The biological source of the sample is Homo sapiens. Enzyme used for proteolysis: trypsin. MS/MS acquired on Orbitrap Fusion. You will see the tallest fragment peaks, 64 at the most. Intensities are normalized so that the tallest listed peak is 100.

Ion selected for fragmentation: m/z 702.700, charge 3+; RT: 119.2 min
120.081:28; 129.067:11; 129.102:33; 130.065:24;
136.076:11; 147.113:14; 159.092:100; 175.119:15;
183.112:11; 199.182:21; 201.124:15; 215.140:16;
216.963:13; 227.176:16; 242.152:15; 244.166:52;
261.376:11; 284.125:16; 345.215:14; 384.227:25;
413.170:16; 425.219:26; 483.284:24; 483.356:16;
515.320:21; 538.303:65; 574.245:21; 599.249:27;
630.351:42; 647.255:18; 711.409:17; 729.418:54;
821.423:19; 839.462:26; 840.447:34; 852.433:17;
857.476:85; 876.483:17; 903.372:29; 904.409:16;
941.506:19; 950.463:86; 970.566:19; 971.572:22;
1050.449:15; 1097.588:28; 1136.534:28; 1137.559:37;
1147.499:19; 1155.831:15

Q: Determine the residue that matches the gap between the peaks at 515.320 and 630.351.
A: Delta = 115.031; match: aspartate (D) (residue mass 115.027).

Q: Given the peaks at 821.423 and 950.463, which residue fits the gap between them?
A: The step is 129.040; glutamate (E) has residue mass 129.043 and matches it.

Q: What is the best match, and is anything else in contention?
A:
1. IPQAQPGEEWLQVDLGTPK (confidence 0.98)

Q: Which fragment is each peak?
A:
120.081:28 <?>; 129.067:11 <?>; 129.102:33 <y1-H2O>; 130.065:24 <?>;
136.076:11 <?>; 147.113:14 <y1>; 159.092:100 <imm W>; 175.119:15 <?>;
183.112:11 <?>; 199.182:21 <?>; 201.124:15 <?>; 215.140:16 <?>;
216.963:13 <?>; 227.176:16 <?>; 242.152:15 <internal LQ>; 244.166:52 <y2>;
261.376:11 <?>; 284.125:16 <internal PGE>; 345.215:14 <y3>; 384.227:25 <y4-H2O>;
413.170:16 <internal PGEE>; 425.219:26 <internal PQAQ>; 483.284:24 <?>; 483.356:16 <?>;
515.320:21 <y5>; 538.303:65 <b5>; 574.245:21 <?>; 599.249:27 <internal PGEEW>;
630.351:42 <y6>; 647.255:18 <?>; 711.409:17 <y7-H2O>; 729.418:54 <y7>;
821.423:19 <b8>; 839.462:26 <y8-H2O>; 840.447:34 <y8-NH3>; 852.433:17 <?>;
857.476:85 <y8>; 876.483:17 <?>; 903.372:29 <?>; 904.409:16 <?>;
941.506:19 <?>; 950.463:86 <b9>; 970.566:19 <y9>; 971.572:22 <y9 isotope>;
1050.449:15 <?>; 1097.588:28 <?>; 1136.534:28 <b10>; 1137.559:37 <?>;
1147.499:19 <?>; 1155.831:15 <?>

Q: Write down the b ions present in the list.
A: b5, b8, b9 and b10.

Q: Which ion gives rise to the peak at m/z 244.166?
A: m/z 244.166: y2, the last 2 residues (PK), charge 1+.